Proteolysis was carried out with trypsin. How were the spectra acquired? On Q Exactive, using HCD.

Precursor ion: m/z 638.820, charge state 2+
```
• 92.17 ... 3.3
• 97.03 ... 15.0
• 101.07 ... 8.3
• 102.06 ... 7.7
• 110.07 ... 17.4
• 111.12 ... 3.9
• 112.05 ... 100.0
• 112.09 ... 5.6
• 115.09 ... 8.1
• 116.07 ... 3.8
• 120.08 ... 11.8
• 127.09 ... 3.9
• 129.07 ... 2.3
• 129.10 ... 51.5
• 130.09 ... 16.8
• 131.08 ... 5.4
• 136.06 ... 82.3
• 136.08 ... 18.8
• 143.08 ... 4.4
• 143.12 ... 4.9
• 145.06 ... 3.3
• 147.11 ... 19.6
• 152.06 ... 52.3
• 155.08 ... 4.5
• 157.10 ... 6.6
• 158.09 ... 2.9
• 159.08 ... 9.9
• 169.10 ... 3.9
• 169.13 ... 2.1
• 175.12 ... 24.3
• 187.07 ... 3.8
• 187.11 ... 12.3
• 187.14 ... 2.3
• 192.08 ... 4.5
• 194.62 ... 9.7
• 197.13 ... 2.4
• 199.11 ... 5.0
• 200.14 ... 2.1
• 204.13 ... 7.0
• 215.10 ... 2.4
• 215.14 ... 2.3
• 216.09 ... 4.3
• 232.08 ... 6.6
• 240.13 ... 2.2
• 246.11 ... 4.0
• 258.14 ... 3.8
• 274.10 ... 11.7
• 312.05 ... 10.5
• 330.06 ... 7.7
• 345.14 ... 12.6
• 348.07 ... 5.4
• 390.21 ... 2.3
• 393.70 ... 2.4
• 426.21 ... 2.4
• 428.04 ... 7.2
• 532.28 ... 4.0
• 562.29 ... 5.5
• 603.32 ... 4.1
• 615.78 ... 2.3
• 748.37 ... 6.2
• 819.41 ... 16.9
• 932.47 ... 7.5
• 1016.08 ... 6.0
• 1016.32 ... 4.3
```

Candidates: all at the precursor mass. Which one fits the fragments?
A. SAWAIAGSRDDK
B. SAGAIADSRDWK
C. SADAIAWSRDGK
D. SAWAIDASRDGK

SADAIAWSRDGK, candidate C. Looking at matched b and y ions, we get 4 for A, 2 for B, 8 for C and 6 for D.

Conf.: 0.99
Fragment annotation: [(147.11, "y1"), (204.13, "y2"), (562.29, "y5"), (748.37, "y6"), (819.41, "y7"), (159.08, "b2"), (274.10, "b3"), (345.14, "b4"), (129.10, "y1-H2O"), (130.09, "y1-NH3"), (187.11, "y2-NH3"), (131.08, "a2"), (246.11, "a3"), (112.09, "Imm-R-NH3")]